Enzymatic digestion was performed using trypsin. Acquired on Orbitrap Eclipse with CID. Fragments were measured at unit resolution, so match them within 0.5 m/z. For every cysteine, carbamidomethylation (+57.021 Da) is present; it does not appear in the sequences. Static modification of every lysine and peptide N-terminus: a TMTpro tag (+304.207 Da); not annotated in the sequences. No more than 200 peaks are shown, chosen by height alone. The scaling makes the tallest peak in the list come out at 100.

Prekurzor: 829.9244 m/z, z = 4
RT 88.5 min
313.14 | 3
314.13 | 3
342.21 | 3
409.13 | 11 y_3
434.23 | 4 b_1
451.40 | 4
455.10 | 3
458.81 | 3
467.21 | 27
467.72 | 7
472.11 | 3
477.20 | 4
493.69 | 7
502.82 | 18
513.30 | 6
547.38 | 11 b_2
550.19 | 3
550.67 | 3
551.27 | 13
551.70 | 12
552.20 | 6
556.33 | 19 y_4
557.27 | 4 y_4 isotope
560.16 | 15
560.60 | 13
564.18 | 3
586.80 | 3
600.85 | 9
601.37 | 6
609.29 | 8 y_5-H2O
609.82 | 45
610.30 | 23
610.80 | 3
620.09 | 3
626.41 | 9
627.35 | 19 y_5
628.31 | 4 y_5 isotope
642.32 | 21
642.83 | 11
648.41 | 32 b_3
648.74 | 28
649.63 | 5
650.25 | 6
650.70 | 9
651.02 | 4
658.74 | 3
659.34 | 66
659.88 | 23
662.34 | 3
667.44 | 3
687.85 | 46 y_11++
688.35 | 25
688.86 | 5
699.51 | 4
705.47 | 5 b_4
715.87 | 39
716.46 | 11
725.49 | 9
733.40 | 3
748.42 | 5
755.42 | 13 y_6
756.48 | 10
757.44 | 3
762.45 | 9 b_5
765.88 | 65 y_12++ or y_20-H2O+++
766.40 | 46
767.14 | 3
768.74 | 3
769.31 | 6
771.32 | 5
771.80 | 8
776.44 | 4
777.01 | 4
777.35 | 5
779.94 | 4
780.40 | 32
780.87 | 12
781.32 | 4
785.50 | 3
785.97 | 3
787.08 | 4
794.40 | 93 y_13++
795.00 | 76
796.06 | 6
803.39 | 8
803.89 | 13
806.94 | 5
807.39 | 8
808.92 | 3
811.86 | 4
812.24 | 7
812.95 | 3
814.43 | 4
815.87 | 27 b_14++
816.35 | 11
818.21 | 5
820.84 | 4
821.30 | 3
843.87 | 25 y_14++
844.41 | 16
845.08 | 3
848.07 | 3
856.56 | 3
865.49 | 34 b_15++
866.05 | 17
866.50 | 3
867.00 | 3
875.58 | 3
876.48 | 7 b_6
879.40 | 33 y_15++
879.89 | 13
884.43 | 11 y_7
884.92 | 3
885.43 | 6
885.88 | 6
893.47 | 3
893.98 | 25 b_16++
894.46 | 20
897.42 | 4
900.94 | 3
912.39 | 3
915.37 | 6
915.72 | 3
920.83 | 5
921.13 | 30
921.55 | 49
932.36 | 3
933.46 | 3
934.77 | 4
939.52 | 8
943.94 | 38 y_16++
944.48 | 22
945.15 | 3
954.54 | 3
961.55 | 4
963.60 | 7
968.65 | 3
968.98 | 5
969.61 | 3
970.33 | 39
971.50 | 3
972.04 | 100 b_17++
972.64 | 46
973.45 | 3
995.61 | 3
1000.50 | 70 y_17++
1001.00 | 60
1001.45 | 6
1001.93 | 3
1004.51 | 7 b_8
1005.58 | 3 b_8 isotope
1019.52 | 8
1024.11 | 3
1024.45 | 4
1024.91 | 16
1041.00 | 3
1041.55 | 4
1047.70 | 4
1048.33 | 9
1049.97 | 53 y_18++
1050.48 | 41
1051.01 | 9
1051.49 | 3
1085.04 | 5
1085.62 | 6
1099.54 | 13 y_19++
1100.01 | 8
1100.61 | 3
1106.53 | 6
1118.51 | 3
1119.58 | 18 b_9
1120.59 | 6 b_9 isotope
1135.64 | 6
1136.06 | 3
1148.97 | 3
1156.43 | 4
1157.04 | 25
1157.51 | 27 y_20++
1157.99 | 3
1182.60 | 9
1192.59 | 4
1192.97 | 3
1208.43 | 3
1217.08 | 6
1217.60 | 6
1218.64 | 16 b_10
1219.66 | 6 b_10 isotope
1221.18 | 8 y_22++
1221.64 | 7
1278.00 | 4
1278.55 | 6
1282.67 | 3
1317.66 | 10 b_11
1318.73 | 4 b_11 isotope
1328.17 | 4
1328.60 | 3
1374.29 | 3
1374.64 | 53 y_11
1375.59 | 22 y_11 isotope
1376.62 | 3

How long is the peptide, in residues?
28 residues long.

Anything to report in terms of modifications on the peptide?
Negative.

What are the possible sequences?
ELTGGNGADVVIEAVGRPETYEQAFYAR 99%

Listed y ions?
y3, y4, y5, y6, y7, y11, y13, y14, y15, y16, y17, y18, y19, y20 and y22.

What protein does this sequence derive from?
Formaldehyde dehydrogenase MscR, NAD/mycothiol-dependent / S-nitrosomycothiol reductase MscR (KY5_7790, A0A291QMM6), residues 242 to 269.